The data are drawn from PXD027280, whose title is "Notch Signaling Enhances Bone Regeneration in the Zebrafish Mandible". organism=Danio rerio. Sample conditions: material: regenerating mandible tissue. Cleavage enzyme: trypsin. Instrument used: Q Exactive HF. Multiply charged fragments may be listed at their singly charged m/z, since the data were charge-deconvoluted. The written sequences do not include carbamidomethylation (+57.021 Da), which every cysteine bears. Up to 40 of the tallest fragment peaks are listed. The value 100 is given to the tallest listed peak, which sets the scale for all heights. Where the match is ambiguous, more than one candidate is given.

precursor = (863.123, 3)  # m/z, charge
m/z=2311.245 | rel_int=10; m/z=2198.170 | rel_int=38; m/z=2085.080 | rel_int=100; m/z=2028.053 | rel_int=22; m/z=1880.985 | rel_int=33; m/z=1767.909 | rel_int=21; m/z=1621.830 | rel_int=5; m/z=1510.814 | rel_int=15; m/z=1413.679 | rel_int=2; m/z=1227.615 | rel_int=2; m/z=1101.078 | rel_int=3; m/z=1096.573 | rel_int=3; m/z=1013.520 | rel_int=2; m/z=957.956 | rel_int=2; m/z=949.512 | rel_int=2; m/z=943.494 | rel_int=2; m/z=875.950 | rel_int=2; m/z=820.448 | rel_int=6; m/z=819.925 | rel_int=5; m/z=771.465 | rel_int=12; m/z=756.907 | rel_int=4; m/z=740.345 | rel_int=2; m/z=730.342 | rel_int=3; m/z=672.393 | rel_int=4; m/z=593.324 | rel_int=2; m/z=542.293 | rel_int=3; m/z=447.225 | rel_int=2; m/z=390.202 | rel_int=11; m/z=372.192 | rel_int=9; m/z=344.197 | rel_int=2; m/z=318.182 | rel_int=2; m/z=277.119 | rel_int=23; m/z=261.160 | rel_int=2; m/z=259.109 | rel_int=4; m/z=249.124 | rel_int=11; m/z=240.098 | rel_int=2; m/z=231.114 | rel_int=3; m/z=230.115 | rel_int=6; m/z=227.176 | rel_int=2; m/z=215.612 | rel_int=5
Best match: EFLLGFLEQPVEIEGDVPFRPR, probability 99%
PTMs: none
Formula: C121H183N29O34
Theoretical neutral mass: 2586.3482 Da
Intensity explained: 90%
Backbone bonds with an ion: 11 of 21
Precursor neutral mass: 2586.347 Da
Order taken from the database: E1-F2, P10-E12, I13-D16, P18-R22
Peak identities:
m/z=2311.245 | rel_int=10 | ion=y20; m/z=2198.170 | rel_int=38 | ion=y19; m/z=2085.080 | rel_int=100 | ion=y18; m/z=2028.053 | rel_int=22 | ion=y17; m/z=1880.985 | rel_int=33 | ion=y16; m/z=1767.909 | rel_int=21 | ion=y15; m/z=1621.830 | rel_int=5 | ion=y14-17; m/z=1510.814 | rel_int=15 | ion=y13; m/z=1413.679 | rel_int=2 | ion=?; m/z=1227.615 | rel_int=2 | ion=?; m/z=1101.078 | rel_int=3 | ion=?; m/z=1096.573 | rel_int=3 | ion=?; m/z=1013.520 | rel_int=2 | ion=?; m/z=957.956 | rel_int=2 | ion=?; m/z=949.512 | rel_int=2 | ion=b8; m/z=943.494 | rel_int=2 | ion=?; m/z=875.950 | rel_int=2 | ion=y15-17(2+); m/z=820.448 | rel_int=6 | ion=b7; m/z=819.925 | rel_int=5 | ion=y14(2+); m/z=771.465 | rel_int=12 | ion=y6; m/z=756.907 | rel_int=4 | ion=?; m/z=740.345 | rel_int=2 | ion=?; m/z=730.342 | rel_int=3 | ion=?; m/z=672.393 | rel_int=4 | ion=y5; m/z=593.324 | rel_int=2 | ion=y10(2+); m/z=542.293 | rel_int=3 | ion=b5-18; m/z=447.225 | rel_int=2 | ion=internal GFLE; m/z=390.202 | rel_int=11 | ion=b3; m/z=372.192 | rel_int=9 | ion=b3-18; m/z=344.197 | rel_int=2 | ion=internal VPF; m/z=318.182 | rel_int=2 | ion=internal LGF; m/z=277.119 | rel_int=23 | ion=b2; m/z=261.160 | rel_int=2 | ion=internal FL; m/z=259.109 | rel_int=4 | ion=b2-18; m/z=249.124 | rel_int=11 | ion=a2; m/z=240.098 | rel_int=2 | ion=?; m/z=231.114 | rel_int=3 | ion=?; m/z=230.115 | rel_int=6 | ion=?; m/z=227.176 | rel_int=2 | ion=internal LL; m/z=215.612 | rel_int=5 | ion=?